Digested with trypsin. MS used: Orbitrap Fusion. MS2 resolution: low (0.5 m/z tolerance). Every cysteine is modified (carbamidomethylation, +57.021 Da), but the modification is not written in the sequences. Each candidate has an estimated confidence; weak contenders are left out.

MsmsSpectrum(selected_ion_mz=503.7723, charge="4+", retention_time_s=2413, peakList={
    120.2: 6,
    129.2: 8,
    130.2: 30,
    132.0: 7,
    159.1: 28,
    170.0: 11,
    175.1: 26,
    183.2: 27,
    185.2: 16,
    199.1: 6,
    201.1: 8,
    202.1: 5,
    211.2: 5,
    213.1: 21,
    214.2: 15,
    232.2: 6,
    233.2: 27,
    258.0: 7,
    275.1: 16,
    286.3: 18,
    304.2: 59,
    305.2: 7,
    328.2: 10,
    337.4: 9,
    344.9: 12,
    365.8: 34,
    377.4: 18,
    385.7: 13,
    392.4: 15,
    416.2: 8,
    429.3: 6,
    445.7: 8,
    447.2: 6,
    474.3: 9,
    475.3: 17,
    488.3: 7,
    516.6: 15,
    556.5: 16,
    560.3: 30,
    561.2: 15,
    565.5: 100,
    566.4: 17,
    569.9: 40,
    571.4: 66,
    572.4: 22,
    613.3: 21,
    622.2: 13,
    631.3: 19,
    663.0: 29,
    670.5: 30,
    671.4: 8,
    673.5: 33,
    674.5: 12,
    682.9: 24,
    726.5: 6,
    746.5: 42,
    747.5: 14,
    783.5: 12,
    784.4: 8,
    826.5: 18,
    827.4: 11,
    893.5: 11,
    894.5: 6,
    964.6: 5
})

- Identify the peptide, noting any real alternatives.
  HHATLIPLPGGTEIRDER [confident]

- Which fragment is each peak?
  175.1 -> y1 +R | 304.2 -> y2 +E | 488.3 -> y8^2 | 565.5 -> y10^2 +PG | 622.2 -> y11^2 +L | 670.5 -> y12^2 +P | 783.5 -> y14^2 +LI | 275.1 -> b2 +HH | 447.2 -> b4 +AT | 560.3 -> b5 +L | 673.5 -> b6 +I | 337.4 -> b6^2 | 385.7 -> b7^2 +P | 365.8 -> b11^3 | 663.0 -> b13^2 +TE | 429.3 -> b4-H2O | 344.9 -> y5^2 or y9^3 | 556.5 -> y10-H2O^2 or y15^3 | 674.5 -> b6 isotope